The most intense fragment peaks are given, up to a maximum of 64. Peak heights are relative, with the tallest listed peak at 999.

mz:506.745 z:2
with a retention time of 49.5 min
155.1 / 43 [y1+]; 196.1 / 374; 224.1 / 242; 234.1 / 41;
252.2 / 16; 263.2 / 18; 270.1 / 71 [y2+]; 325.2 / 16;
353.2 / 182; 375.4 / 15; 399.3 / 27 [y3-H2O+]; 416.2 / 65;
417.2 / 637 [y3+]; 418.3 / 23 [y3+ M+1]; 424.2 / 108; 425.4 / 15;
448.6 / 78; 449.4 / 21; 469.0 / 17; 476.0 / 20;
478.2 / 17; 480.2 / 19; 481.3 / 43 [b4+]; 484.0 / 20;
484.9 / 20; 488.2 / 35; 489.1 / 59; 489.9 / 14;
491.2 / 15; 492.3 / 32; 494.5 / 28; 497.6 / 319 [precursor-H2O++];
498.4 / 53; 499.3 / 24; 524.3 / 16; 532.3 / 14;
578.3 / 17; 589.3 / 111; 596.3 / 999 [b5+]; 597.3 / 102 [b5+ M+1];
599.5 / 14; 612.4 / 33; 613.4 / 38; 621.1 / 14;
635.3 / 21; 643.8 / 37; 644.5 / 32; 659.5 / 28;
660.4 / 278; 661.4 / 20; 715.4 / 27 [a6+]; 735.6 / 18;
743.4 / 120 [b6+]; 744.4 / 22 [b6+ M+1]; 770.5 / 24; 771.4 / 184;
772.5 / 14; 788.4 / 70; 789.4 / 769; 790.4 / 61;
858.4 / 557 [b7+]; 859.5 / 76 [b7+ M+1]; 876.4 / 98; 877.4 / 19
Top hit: ANR(+10)EDFDK(+8) 99%
Modifications: a heavy SILAC label on R3 and a heavy SILAC label on K8
Theoretical neutral mass: 1011.4740 Da
Share of listed intensity explained: 47%
Taxon: Staphylococcus aureus
Observed mass: 1011.475 Da

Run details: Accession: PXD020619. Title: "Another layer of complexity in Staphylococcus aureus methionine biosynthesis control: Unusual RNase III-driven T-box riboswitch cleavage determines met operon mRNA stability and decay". Material from Staphylococcus aureus subsp. aureus str. Newman was analysed. The enzyme used for digestion was trypsin. Fragmentation technique: CID. Fragment m/z values are accurate only to about 0.5.